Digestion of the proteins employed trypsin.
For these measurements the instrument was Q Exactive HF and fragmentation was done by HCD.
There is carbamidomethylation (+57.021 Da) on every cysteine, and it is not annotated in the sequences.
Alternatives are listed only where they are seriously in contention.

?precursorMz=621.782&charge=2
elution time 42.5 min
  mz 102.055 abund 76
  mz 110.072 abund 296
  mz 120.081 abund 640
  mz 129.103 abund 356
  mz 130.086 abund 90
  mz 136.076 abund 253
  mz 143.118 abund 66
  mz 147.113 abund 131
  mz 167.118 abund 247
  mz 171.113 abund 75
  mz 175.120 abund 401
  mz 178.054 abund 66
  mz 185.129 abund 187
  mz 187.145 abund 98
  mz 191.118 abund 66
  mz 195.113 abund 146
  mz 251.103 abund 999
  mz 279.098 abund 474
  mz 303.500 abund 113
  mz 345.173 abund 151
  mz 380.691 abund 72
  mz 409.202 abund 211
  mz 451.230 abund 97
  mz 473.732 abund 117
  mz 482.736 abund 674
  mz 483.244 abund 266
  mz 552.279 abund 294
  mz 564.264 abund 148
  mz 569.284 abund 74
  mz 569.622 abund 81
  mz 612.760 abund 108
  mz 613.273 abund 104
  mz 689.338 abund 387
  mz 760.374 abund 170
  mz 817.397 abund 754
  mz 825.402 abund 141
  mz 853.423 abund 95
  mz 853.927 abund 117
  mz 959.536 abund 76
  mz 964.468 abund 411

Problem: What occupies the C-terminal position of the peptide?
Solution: Arginine, R.

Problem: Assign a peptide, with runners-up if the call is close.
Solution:
- DYFGAHTFER (0.99)

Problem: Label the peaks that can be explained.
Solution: 175.120 (y1); 451.230 (y3); 552.279 (y4); 689.338 (y5); 345.173 (y5^2+); 760.374 (y6); 380.691 (y6^2+); 817.397 (y7); 409.202 (y7^2+); 964.468 (y8); 482.736 (y8^2+); 564.264 (y9^2+); 279.098 (b2); 473.732 (y8-H2O^2+); 251.103 (a2); 613.273 (precursor-NH3^2+); 102.055 (imm. E); 110.072 (imm. H); 120.081 (imm. F); 136.076 (imm. Y)

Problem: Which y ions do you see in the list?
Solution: y1, y3, y4, y5, y6, y7, y8 and y9.